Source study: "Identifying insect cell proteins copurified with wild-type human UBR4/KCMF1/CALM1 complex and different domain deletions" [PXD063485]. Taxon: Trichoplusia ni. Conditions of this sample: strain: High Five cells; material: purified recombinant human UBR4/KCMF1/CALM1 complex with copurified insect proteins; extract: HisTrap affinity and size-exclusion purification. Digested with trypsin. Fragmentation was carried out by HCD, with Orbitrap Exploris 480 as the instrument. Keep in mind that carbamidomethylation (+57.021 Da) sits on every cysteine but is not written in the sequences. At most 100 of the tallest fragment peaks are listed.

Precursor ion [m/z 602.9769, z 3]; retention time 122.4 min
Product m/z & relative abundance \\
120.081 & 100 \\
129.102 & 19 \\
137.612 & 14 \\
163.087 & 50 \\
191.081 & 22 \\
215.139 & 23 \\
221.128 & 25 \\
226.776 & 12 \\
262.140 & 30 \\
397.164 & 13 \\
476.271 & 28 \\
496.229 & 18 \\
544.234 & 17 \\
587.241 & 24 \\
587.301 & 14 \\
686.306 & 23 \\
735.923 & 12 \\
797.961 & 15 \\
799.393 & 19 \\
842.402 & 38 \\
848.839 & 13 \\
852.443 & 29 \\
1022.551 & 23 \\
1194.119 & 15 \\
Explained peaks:
120.08	F immonium
129.10	y1-H2O
163.09	a1
191.08	b1
215.14	internal-IT
262.14	y2
397.16	internal-VCH
476.27	y4
587.24	b4
587.30	y5-NH3
686.31	b5
842.40	b7
852.44	y7
1022.55	y9
Matches:
* [Carbamyl]-FVCHVVGITFQTIDK (high, 90%)
Calculated mass: 1805.9134 Da
Cleavages seen: 8 of 14
Species: Trichoplusia ni
Order not shown by the fragments: V2-H4, T9-Q11, T12-I13, D14-K15